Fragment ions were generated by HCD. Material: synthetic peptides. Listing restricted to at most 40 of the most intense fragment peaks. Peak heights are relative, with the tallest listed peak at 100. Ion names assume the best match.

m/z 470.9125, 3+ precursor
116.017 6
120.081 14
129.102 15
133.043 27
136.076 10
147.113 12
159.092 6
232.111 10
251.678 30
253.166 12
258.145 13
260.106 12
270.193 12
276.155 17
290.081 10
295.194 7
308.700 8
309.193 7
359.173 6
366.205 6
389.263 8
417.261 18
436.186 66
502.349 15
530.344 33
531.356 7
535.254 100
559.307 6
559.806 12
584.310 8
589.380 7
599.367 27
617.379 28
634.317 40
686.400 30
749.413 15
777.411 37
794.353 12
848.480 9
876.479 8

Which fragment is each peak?
535.254 y4 | 436.186 y3 | 634.317 y5 | 777.411 b6 | 530.344 b4 | 617.379 b5 | 599.367 b5-H2O | 133.043 Imm-C(cam) | 417.261 b3 | 276.155 y2 | 502.349 a4 | 749.413 a6 | 129.102 y1-H2O | 120.081 Imm-F | 258.145 y2-H2O | 260.106 int(C(+57.02)V) | 794.353 y6 | 253.166 b2-NH3 | 147.113 y1 | 270.193 b2 | 232.111 int(C(+57.02)V-CO) | 290.081 int(C(+57.02)E) | 848.480 a7 | 389.263 a3 | 876.479 b7 | 309.193 b5++ | 589.380 a5 | 359.173 int(C(+57.02)VV)

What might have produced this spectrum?
LRFLSC(+57.02)VVC(+57.02)EK
Confidence in the match: 99%

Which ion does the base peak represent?
m/z 535.254 corresponds to y4, i.e. the last 4 residues (VCEK), charge 1+.

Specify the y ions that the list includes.
y1, y2, y3, y4, y5 and y6.